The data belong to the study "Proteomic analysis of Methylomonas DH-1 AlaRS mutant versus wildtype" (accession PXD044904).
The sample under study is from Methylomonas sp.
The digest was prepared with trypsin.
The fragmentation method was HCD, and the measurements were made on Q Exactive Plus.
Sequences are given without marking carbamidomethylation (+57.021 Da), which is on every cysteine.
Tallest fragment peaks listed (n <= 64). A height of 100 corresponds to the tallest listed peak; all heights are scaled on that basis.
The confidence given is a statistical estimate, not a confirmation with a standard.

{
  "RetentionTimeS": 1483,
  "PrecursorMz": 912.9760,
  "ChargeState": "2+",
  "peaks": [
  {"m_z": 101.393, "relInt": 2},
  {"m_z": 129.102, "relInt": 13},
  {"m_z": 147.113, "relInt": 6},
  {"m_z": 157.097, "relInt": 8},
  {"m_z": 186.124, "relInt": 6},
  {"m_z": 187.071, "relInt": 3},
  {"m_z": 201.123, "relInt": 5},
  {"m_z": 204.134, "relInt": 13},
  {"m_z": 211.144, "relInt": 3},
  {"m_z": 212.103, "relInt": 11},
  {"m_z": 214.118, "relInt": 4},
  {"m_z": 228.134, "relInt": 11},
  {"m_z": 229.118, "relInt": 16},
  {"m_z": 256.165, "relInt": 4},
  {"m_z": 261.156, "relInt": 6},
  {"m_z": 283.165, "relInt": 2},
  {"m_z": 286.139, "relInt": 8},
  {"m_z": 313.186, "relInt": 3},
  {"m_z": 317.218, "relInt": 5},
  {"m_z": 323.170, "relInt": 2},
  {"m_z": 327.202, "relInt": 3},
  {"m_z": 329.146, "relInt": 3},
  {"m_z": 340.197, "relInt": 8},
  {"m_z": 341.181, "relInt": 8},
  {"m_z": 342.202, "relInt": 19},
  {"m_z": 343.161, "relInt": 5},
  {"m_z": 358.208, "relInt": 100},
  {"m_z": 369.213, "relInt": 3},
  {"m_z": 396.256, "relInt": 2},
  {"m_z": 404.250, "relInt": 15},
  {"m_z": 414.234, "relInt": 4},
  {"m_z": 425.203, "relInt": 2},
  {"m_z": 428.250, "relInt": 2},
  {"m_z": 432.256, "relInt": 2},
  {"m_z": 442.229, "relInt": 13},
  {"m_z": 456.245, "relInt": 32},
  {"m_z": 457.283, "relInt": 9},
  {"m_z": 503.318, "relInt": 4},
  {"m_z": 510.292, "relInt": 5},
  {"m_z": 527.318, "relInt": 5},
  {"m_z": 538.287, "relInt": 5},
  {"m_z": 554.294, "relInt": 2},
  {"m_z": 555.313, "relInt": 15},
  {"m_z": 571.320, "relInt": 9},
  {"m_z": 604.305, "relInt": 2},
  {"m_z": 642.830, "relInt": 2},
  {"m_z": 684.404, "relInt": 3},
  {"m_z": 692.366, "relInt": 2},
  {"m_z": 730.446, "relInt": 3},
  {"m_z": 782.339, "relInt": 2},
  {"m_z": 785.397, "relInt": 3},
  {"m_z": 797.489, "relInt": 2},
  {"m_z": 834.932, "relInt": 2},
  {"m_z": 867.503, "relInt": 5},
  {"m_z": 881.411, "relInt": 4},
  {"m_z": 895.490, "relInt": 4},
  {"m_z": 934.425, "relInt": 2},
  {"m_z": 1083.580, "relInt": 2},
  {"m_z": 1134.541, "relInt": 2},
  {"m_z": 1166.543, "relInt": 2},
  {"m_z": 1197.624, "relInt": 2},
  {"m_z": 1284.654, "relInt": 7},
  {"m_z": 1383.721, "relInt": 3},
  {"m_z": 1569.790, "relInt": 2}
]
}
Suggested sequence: GVVGEVSNSEHNLVSLGK
Certainty: secure, 99%
Modifications: none | Mass error: -0.2 ppm | Matched intensity: 30% | Precursor neutral mass: 1823.937 Da | Order not shown by the fragments: G1-V2, S9-E10, N12-L13
Fragment matches: 129.102 -> a(2)+, 147.113 -> y(1)+, 157.097 -> b(2)+, 186.124 -> y(2)-H2O+, 204.134 -> y(2)+, 256.165 -> b(3)+, 286.139 -> int VGE, 313.186 -> b(4)+, 317.218 -> y(3)+, 327.202 -> int NLV, 404.250 -> y(4)+, 414.234 -> a(5)+, 442.229 -> b(5)+, 503.318 -> y(5)+, 642.830 -> y(12)++, 692.366 -> y(13)++, 730.446 -> y(7)+, 785.397 -> y(15)++, 834.932 -> y(16)++, 867.503 -> y(8)+, 1083.580 -> y(10)+, 1197.624 -> y(11)+, 1284.654 -> y(12)+, 1383.721 -> y(13)+, 1569.790 -> y(15)+